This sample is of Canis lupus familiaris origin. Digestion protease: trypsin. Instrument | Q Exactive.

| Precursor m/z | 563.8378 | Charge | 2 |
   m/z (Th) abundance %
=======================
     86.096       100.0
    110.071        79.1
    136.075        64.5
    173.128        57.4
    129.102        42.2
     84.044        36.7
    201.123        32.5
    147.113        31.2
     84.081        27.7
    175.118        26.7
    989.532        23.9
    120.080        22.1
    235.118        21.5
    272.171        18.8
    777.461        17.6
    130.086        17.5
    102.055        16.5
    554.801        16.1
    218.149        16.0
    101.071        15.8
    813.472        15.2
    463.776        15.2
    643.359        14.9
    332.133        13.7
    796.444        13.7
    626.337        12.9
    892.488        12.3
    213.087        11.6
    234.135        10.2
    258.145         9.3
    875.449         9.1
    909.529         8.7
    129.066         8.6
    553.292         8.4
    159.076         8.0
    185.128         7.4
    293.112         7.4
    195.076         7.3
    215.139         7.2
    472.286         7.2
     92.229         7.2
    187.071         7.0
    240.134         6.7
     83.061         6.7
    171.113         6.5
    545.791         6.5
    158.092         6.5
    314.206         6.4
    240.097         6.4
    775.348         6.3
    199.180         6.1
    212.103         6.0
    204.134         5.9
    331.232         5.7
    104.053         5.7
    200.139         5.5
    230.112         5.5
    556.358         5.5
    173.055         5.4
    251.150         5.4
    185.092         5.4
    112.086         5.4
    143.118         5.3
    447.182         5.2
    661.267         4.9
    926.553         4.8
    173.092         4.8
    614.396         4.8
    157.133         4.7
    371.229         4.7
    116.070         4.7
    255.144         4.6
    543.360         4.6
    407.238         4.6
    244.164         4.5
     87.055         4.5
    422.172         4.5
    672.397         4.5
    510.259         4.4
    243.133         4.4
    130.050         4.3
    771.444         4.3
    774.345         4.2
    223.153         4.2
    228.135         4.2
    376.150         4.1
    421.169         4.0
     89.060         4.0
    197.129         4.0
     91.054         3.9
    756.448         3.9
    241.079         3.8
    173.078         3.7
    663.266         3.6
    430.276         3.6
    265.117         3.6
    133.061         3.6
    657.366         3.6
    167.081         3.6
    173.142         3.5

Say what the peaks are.
175.118 = y1 +R | 272.171 = y2 +P | 643.359 = y6 | 756.448 = y7 +L | 813.472 = y8 +G | 407.238 = y8²⁺ | 926.553 = y9 +L | 463.776 = y9²⁺ | 201.123 = b2 +SL | 314.206 = b3 +L | 371.229 = b4 +G | 158.092 = y1-NH3 | 255.144 = y2-NH3 | 626.337 = y6-NH3 | 796.444 = y8-NH3 | 909.529 = y9-NH3 | 173.128 = a2 | 228.135 = internal GLG | 86.096 = immonium L/I | 112.086 = immonium R-NH3

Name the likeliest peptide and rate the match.
SLLGLGASRPR, 99%

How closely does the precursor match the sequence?
With a calculated m/z of 563.8382, the error comes to -0.7 ppm.